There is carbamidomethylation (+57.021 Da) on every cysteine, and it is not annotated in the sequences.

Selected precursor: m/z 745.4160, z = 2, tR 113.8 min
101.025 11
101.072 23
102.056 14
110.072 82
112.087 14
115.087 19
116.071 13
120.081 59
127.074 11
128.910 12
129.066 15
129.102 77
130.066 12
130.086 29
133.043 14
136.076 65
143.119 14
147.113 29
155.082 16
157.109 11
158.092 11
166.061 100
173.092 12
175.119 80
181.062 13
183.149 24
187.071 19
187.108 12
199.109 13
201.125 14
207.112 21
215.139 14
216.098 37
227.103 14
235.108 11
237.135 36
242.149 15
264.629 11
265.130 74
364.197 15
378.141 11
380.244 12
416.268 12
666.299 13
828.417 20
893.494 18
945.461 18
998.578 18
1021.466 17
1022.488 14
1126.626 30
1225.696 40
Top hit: [Formyl]-HVVQQQVQVLQR
Certainty: 70%
Precursor neutral mass: 1488.817 Da
Annotation: 175.119 y1, 416.268 y3, 998.578 y8, 1126.626 y9, 1225.696 y10, 166.061 b1, 265.130 b2, 364.197 b3, 157.109 y1-H2O, 158.092 y1-NH3, 237.135 a2, 101.072 immonium Q, 110.072 immonium H, 112.087 immonium R-NH3

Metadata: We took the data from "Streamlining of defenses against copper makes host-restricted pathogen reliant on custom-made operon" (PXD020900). Species: Bordetella bronchiseptica. Conditions of this sample: material: cells; medium: Stainer-Scholte medium. The proteins underwent trypsin digestion. Run on Q Exactive.